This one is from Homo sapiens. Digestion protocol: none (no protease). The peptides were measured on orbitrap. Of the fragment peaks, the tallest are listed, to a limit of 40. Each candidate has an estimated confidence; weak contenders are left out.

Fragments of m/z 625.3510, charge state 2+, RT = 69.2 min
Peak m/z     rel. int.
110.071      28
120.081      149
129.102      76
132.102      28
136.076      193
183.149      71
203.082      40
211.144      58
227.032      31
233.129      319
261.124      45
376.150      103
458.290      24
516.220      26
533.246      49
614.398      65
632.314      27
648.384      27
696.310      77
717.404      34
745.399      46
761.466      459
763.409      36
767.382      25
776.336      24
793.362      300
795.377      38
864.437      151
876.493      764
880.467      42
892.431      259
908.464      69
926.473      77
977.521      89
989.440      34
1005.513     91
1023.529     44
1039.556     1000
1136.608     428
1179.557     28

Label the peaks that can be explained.
132.102: y1 +L
614.398: y5
761.466: y6 +F
876.493: y7 +D
1039.556: y8 +Y
1136.608: y9 +P
211.144: b2 +IP
1005.513: b8
183.149: a2
977.521: a8
233.129: int(PY-CO)
261.124: int(PY)
376.150: int(PYD)
533.246: int(DFNR)
793.362: int(PYDFNR)
120.081: imm. F
136.076: imm. Y

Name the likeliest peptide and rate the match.
  IPYDFNRVIL | very strong, 99%